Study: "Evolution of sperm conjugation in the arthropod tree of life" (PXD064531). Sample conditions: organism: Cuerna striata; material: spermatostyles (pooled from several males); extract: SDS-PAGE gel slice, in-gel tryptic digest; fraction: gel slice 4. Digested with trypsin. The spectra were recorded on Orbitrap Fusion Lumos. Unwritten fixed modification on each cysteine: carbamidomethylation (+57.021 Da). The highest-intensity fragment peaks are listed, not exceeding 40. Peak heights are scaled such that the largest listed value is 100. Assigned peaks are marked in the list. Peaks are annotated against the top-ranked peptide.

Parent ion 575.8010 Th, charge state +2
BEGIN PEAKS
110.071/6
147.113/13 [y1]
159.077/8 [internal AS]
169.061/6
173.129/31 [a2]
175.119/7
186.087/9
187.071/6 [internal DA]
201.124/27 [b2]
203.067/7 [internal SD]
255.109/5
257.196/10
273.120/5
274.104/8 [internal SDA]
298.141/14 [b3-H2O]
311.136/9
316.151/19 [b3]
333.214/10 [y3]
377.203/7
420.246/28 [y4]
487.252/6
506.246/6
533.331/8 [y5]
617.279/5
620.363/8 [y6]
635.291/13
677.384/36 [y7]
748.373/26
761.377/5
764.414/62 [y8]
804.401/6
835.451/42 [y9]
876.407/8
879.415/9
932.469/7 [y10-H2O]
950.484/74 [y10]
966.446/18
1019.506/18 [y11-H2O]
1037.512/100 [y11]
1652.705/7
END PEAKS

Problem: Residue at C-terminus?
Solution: K, that is, lysine.

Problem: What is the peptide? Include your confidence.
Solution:
1) ISDASGSISSVK	99%
Apparently also in the isolation window: ANSMLEETEK (2+), giving 186.087: b2; 273.120: b3; 377.203: y3; 506.246: y4; 635.291: y5; 748.373: y6; 879.415: y7; 966.446: y8